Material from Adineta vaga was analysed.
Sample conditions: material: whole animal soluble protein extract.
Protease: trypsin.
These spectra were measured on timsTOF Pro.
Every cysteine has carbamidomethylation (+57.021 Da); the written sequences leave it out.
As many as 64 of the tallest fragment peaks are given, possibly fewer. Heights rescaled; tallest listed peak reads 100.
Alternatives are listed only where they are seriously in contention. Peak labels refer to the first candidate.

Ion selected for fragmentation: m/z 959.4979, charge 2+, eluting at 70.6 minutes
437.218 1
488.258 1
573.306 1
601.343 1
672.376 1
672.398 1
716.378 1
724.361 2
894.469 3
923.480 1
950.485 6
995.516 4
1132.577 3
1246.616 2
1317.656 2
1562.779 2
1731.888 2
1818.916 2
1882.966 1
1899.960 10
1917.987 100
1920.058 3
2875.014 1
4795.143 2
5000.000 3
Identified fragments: 1917.987 parent; 950.485 parent-H2O(2+); 995.516 y9; 894.469 y8; 1132.577 y10; 1246.616 y11; 724.361 y6; 1317.656 y12; 1731.888 y16; 1818.916 y17; 488.258 b5; 601.343 b6; 672.376 b7; 923.480 b9; 437.218 y3
Best hit: VSGLMLANHTGISSLFDR, probability 99%
Modified residues: none; Elemental formula: C83H136N24O26S; Precursor mass error: +1.8 ppm; Intensity explained: 84%; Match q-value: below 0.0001; Stretches of unproven order: G3-M5, G11-I12, S13-L15, F16-R18